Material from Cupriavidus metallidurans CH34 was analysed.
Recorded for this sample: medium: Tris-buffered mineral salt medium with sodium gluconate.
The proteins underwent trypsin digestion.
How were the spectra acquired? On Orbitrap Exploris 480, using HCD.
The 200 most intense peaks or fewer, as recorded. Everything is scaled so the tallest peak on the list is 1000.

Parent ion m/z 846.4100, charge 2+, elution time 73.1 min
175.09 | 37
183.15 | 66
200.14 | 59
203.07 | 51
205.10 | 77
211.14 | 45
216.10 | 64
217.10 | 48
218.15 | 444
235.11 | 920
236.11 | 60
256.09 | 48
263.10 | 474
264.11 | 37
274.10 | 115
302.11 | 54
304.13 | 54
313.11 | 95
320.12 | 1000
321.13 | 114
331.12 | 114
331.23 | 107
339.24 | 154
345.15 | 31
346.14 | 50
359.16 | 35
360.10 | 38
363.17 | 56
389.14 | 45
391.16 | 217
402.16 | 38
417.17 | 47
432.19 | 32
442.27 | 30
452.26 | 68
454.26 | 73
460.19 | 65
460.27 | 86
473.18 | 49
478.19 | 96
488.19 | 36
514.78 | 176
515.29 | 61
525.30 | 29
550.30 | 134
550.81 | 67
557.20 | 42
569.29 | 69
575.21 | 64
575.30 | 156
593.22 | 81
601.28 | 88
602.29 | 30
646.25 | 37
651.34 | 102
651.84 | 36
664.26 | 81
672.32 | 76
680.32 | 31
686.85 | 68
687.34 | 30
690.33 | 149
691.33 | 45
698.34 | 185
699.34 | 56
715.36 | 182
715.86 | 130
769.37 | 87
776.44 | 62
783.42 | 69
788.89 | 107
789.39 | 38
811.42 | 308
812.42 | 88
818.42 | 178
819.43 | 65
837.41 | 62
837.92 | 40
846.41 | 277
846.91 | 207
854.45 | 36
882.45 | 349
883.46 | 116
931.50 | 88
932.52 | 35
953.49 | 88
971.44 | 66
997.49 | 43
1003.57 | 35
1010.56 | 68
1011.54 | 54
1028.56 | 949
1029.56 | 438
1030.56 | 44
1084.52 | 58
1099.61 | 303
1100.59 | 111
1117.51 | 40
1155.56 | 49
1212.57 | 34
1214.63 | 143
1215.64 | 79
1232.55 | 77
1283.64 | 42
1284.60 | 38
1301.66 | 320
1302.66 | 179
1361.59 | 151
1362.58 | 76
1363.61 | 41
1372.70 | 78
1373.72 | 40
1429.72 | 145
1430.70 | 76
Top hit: DFGASDAPLKDDELAK
Confidence in the match: high
Precursor error: +0.3 ppm | Intensity explained: 80% | Backbone bonds with an ion: 14 of 15 | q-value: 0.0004 | Taxon: Cupriavidus metallidurans | Specificity: one end was not made by the enzyme | Residues whose order the peaks leave open: A15-K16
Labelled peaks:
  183.15 internal-PL-CO
  200.14 y2-H2O
  203.07 internal-SD
  205.10 internal-FG
  211.14 internal-PL
  216.10 internal-GAS
  218.15 y2
  235.11 a2
  236.11 a2 isotope
  256.09 internal-ASD-H2O
  263.10 b2
  264.11 b2 isotope
  274.10 internal-ASD
  302.11 b3-H2O
  320.12 b3
  321.13 b3 isotope
  331.12 internal-GASD
  331.23 y3
  339.24 internal-PLK
  359.16 internal-KDD
  360.10 internal-DDE
  363.17 a4
  391.16 b4
  442.27 y4-H2O
  454.26 internal-PLKD
  460.19 b5-H2O
  460.27 y4
  473.18 internal-DDEL
  478.19 b5
  514.78 y9++
  515.29 y9++ isotope
  550.30 y10++
  550.81 y10++ isotope
  569.29 internal-PLKDD
  575.21 b6-H2O
  575.30 y5
  593.22 b6
  646.25 b7-H2O
  651.34 y12++
  651.84 y12++ isotope
  664.26 b7
  672.32 y6-H2O
  686.85 y13++
  687.34 y13++ isotope
  690.33 y6
  691.33 y6 isotope
  698.34 internal-PLKDDE
  699.34 internal-PLKDDE isotope
  715.36 y14++
  715.86 y14++ isotope
  788.89 y15++
  789.39 y15++ isotope
  818.42 y7
  819.43 y7 isotope
  837.41 p-H2O++
  846.41 p++
  846.91 p++ isotope
  931.50 y8
  1010.56 y9-H2O
  1011.54 y9-NH3
  1028.56 y9
  1029.56 y9 isotope
  1099.61 y10
  1117.51 b11
  1214.63 y11
  1215.64 y11 isotope
  1232.55 b12
  1283.64 y12-H2O
  1301.66 y12
  1302.66 y12 isotope
  1361.59 b13
  1362.58 b13 isotope
  1372.70 y13
  1429.72 y14